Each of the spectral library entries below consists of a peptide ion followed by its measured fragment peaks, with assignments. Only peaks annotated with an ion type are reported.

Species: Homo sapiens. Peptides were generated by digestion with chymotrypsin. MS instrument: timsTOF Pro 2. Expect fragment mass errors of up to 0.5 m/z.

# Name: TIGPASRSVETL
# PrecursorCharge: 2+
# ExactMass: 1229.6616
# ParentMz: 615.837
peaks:
* {272.19, 4%} (b(3))
* {362.22, 8%} (y(3))
* {443.25, 13%} (y(4)-H2O)
* {480.29, 11%} (y(9)^2+)
* {508.80, 32%} (y(10)^2+)
* {509.30, 21%} (b(6)-H2O)
* {565.34, 8%} (y(11)^2+)
* {606.85, 5%} (parent-H2O^2+)
* {655.38, 11%} (a(7))
* {704.41, 4%} (y(6))
* {791.44, 10%} (y(7))
* {845.46, 4%} (y(8)-NH3)
* {862.47, 4%} (y(8))
* {869.48, 8%} (b(9))
* {959.51, 19%} (y(9))
* {960.51, 7%} (y(9) 13C)
* {998.52, 23%} (b(10))
* {1016.53, 100%} (y(10))
* {1017.53, 63%} (y(10) 13C)
//
Assignment confidence: 99%

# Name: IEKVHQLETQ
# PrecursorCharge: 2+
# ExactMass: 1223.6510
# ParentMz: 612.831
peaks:
* {243.14, 16%} (b(2))
* {248.16, 36%} (y(2))
* {368.24, 16%} (b(6)^2+)
* {472.27, 35%} (y(4)-H2O)
* {489.30, 17%} (b(8)^2+)
* {490.28, 22%} (y(4))
* {491.80, 52%} (y(8)^2+)
* {547.30, 17%} (y(9)-H2O^2+)
* {556.32, 26%} (y(9)^2+)
* {603.85, 69%} (parent-H2O^2+)
* {607.38, 39%} (b(5))
* {608.36, 16%} (b(5) 13C)
* {618.33, 53%} (y(5))
* {735.43, 58%} (b(6))
* {736.43, 34%} (b(6) 13C)
* {755.38, 70%} (y(6))
* {848.50, 33%} (b(7))
* {849.51, 16%} (b(7) 13C)
* {854.42, 20%} (y(7))
* {977.54, 100%} (b(8))
* {978.53, 37%} (b(8) 13C)
* {1078.57, 26%} (b(9))
* {1079.57, 19%} (b(9) 13C)
//
Assignment confidence: 99%

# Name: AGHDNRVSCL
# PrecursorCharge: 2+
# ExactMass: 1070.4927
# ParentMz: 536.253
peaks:
* {266.16, 9%} (b(3))
* {326.19, 7%} (b(6)^2+)
* {381.18, 11%} (b(4))
* {419.23, 35%} (b(8)^2+)
* {470.73, 17%} (b(9)^2+)
* {472.25, 100%} (y(8)^2+)
* {500.76, 55%} (y(9)^2+)
* {527.28, 17%} (parent-H2O^2+)
* {577.33, 12%} (y(5))
* {691.37, 46%} (y(6))
* {692.38, 8%} (y(6) 13C)
* {806.39, 87%} (y(7))
* {807.39, 41%} (y(7) 13C)
//
Assignment confidence: 99%